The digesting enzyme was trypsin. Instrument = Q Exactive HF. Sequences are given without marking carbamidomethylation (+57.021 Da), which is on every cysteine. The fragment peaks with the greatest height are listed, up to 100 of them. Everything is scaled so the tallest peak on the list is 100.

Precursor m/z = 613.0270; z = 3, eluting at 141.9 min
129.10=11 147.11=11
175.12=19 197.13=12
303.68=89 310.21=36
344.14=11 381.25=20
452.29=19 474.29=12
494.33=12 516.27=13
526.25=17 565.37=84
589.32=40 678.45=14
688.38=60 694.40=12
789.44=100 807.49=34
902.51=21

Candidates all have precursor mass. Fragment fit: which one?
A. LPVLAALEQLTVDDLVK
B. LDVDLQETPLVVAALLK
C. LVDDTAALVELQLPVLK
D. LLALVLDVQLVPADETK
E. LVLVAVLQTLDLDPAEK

Best fit: A
For the b and y ions, the match counts are 11 for A, 1 for B, 1 for C, 1 for D and 1 for E.

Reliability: very high
Explained peaks: 789.44 y7 | 565.37 b6 | 688.38 y6 | 589.32 y5 | 310.21 b3 | 807.49 b8 | 902.51 y8 | 381.25 internal-PVLA | 452.29 internal-PVLAA | 678.45 b7 | 494.33 b5 | 474.29 y4 | 197.13 internal-PV | 344.14 internal-DDL | 147.11 y1 | 129.10 y1-H2O